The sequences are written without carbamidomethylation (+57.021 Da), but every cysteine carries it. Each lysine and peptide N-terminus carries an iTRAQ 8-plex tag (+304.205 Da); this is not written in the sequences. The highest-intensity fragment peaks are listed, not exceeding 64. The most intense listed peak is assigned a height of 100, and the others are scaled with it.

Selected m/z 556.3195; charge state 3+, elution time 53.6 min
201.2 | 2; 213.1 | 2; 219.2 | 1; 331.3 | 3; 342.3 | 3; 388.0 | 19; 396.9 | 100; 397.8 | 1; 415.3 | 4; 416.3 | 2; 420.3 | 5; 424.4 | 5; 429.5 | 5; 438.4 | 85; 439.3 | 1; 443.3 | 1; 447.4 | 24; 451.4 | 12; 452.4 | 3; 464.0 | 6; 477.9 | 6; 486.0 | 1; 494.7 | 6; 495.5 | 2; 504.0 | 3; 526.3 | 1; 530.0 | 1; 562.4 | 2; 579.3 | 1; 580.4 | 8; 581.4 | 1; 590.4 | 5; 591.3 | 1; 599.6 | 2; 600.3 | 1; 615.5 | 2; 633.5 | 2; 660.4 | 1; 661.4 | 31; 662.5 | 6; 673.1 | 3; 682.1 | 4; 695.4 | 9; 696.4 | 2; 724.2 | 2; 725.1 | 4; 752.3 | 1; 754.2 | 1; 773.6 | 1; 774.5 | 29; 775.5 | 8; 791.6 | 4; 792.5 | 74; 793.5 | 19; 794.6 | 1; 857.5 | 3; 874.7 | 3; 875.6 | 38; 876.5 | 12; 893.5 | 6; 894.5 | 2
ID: DLGALTPDEK
Estimated probability: 0.99
PTMs: only the fixed ones
Formula: C59[13C]14H123N17[15N]2O24
Error: -1.9 ppm
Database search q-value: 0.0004
Observed mass: 1665.937 Da
Residues whose order the peaks leave open: L2-G3
Matched peaks:
201.2 | 2 = unassigned; 213.1 | 2 = unassigned; 219.2 | 1 = unassigned; 331.3 | 3 = unassigned; 342.3 | 3 = unassigned; 388.0 | 19 = b5^2+; 396.9 | 100 = y4^2+; 397.8 | 1 = unassigned; 415.3 | 4 = unassigned; 416.3 | 2 = unassigned; 420.3 | 5 = b1; 424.4 | 5 = unassigned; 429.5 | 5 = b6-18^2+; 438.4 | 85 = b6^2+; 439.3 | 1 = unassigned; 443.3 | 1 = unassigned; 447.4 | 24 = y5^2+; 451.4 | 12 = y1; 452.4 | 3 = y1 isotope; 464.0 | 6 = unassigned; 477.9 | 6 = b7-18^2+; 486.0 | 1 = unassigned; 494.7 | 6 = unassigned; 495.5 | 2 = unassigned; 504.0 | 3 = y6^2+; 526.3 | 1 = unassigned; 530.0 | 1 = unassigned; 562.4 | 2 = unassigned; 579.3 | 1 = unassigned; 580.4 | 8 = y2; 581.4 | 1 = y2 isotope; 590.4 | 5 = b3; 591.3 | 1 = b3 isotope; 599.6 | 2 = unassigned; 600.3 | 1 = unassigned; 615.5 | 2 = y9-18^2+; 633.5 | 2 = unassigned; 660.4 | 1 = unassigned; 661.4 | 31 = b4; 662.5 | 6 = b4 isotope; 673.1 | 3 = unassigned; 682.1 | 4 = unassigned; 695.4 | 9 = y3; 696.4 | 2 = y3 isotope; 724.2 | 2 = unassigned; 725.1 | 4 = unassigned; 752.3 | 1 = unassigned; 754.2 | 1 = unassigned; 773.6 | 1 = unassigned; 774.5 | 29 = b5; 775.5 | 8 = b5 isotope; 791.6 | 4 = unassigned; 792.5 | 74 = y4; 793.5 | 19 = y4 isotope; 794.6 | 1 = unassigned; 857.5 | 3 = b6-18; 874.7 | 3 = unassigned; 875.6 | 38 = b6; 876.5 | 12 = b6 isotope; 893.5 | 6 = y5; 894.5 | 2 = y5 isotope

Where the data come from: This sample is of Rattus rattus origin. Conditions of this sample: material: INS-1E insulinoma cells; strain: INS-1E. Protein cleavage by trypsin. The measurements used LTQ Orbitrap Velos as the mass spectrometer and CID for fragmentation. Fragments were measured at unit resolution, so match them within 0.5 m/z.